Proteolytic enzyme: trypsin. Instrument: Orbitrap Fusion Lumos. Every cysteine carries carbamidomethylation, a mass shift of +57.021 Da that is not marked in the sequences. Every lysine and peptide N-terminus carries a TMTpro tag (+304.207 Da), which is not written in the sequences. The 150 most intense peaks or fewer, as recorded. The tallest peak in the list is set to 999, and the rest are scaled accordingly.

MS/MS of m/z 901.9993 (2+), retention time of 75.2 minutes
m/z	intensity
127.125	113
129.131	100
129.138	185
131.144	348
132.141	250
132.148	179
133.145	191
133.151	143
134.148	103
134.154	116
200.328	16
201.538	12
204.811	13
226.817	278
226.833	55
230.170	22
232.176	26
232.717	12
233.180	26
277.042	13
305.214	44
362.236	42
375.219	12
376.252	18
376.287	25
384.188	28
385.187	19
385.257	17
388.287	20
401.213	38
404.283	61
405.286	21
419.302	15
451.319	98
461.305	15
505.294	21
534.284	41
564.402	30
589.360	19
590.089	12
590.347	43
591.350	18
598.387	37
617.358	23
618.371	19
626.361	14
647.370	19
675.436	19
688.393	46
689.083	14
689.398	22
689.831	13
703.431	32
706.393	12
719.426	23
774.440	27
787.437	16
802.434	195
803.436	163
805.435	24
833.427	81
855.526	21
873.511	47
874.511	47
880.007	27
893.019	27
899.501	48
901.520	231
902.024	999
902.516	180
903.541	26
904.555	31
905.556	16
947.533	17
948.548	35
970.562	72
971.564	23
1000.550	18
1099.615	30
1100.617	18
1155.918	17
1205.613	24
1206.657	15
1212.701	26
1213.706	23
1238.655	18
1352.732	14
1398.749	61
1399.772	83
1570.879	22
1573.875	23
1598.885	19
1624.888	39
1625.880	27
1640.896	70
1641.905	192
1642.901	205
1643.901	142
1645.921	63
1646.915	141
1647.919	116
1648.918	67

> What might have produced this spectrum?
GGDLGQ[Deamidated]PFQFK
Confidence in the match: 98%

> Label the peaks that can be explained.
131.144 → tag reporter
132.141 → tag reporter
133.145 → tag reporter
129.138 → tag reporter
132.148 → tag reporter
133.151 → tag reporter
134.154 → tag reporter
127.125 → tag reporter
134.148 → tag reporter
129.131 → tag reporter
451.319 → y1
833.427 → b6
970.562 → y5
874.511 → y4 M+1
873.511 → y4
305.214 → intact tag
362.236 → b1
534.284 → b3
598.387 → y2
1099.615 → y6
805.435 → a6
1205.613 → b9
971.564 → y5 M+1
647.370 → b4
1100.617 → y6 M+1